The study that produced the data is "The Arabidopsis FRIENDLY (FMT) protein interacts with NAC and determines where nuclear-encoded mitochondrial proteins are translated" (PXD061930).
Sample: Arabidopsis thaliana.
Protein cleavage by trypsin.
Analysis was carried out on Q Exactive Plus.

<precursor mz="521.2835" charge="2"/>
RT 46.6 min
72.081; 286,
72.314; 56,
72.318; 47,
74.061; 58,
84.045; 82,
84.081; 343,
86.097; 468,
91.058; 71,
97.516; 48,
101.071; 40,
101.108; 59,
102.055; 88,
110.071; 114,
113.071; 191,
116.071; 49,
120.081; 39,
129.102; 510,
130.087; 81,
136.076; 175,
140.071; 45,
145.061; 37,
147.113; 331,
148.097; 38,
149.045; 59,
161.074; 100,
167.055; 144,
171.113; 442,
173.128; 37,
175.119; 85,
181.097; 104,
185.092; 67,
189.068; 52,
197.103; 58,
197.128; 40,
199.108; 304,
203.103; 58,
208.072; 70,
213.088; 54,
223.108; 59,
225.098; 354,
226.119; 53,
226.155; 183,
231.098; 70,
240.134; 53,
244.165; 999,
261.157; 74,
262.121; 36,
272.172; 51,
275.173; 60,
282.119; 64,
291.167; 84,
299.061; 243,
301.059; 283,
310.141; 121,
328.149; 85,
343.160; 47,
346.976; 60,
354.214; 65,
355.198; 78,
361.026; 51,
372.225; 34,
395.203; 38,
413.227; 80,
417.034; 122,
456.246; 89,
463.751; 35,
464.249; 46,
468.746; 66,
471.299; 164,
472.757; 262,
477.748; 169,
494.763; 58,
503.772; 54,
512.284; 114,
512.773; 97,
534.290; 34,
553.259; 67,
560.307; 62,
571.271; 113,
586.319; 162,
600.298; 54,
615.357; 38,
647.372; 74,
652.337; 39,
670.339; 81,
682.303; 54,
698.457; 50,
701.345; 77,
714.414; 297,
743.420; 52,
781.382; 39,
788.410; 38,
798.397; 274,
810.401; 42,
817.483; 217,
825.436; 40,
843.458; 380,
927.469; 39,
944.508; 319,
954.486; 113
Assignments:
147.113 y1+
244.165 y2+
372.225 y3+
586.319 y5+
714.414 y6+
843.458 y7+
944.508 y8+
472.757 y8++
199.108 b2+
328.149 b3+
456.246 b4+
571.271 b5+
670.339 b6+
798.397 b7+
129.102 y1-H2O+
130.087 y1-NH3+
226.155 y2-H2O+
354.214 y3-H2O+
355.198 y3-NH3+
413.227 y7-H2O++
927.469 y8-NH3+
463.751 y8-H2O++
181.097 b2-H2O+
310.141 b3-H2O+
553.259 b5-H2O+
652.337 b6-H2O+
171.113 a2+
512.773 precursor-NH3++
203.103 TE-CO internal
213.088 TE-H2O internal
226.119 QP internal
231.098 TE internal
343.160 DVQ internal
72.081 Imm-V
74.061 Imm-T
84.045 Imm-E-H2O
84.081 Imm-K-NH3
101.071 Imm-Q
101.108 Imm-K
102.055 Imm-E
Best match: PTEKDVQPK (99%)
Modified residues: none
Formula: C45H76N12O16
Precursor mass error: +2.1 ppm
Explained intensity: 56%
Precursor neutral mass: 1040.552 Da
Peptide ends: one end was not made by the enzyme
Residues whose order the peaks leave open: none